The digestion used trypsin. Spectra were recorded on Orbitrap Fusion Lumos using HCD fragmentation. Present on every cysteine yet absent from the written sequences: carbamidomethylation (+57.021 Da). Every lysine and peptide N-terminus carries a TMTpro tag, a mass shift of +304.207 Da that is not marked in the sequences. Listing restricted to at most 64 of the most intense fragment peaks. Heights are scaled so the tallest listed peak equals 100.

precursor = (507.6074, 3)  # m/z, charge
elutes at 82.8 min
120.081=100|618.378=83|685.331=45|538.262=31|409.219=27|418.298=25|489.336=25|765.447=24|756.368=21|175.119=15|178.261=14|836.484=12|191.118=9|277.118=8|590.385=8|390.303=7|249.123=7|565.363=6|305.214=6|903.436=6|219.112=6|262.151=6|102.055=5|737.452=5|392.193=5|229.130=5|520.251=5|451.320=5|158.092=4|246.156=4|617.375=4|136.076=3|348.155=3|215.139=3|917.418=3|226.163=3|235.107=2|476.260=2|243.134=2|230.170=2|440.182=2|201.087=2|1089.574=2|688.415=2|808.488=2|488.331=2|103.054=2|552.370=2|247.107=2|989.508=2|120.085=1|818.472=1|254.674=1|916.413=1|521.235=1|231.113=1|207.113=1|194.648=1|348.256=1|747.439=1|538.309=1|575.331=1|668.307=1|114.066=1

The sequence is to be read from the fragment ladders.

Since the precursor at m/z 507.6074 has charge 3+, its neutral mass is 1519.800 Da.

From the C-terminus, the y series, with water plus one proton (19.018) as its origin:
y1 175.119: +156.101 = R
y2 246.156: +71.037 = A
y3 409.219: +163.063 = Y
y4 538.262: +129.043 = E
y5 685.331: +147.069 = F
y6 756.368: +71.037 = A
y7 903.436: +147.068 = F
MH+ minus the last y ion: 617.37 = a gap of unknown composition

Take a proton (1.007) as the start and read the b series from the N-terminus:
b1 418.298: +417.291 = L/I with the terminal +304.21
b2 489.336: +71.038 = A
b3 618.378: +129.042 = E
b4 765.447: +147.069 = F
b5 836.484: +71.037 = A

The peptide that matches is IAEFAFEYAR, with a calculated mass of 1519.800 Da. Note that the steps do not separate L from I.

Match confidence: 99%
Matched peaks: 175.119 -> y1, 246.156 -> y2, 409.219 -> y3, 538.262 -> y4, 685.331 -> y5, 756.368 -> y6, 903.436 -> y7, 418.298 -> b1, 489.336 -> b2, 618.378 -> b3, 765.447 -> b4, 836.484 -> b5, 158.092 -> y1-17, 229.130 -> y2-17, 392.193 -> y3-17, 520.251 -> y4-18, 521.235 -> y4-17, 668.307 -> y5-17, 747.439 -> b4-18, 818.472 -> b5-18, 390.303 -> a1, 590.385 -> a3, 737.452 -> a4, 808.488 -> a5, 191.118 -> internal-FA-28, 201.087 -> internal-AE, 207.113 -> internal-YA-28, 219.112 -> internal-FA, 235.107 -> internal-YA, 249.123 -> internal-EF-28, 277.118 -> internal-EF, 348.155 -> internal-AEF, 440.182 -> internal-FEY, 102.055 -> immonium E, 120.081 -> immonium F, 136.076 -> immonium Y, 305.214 -> intact tag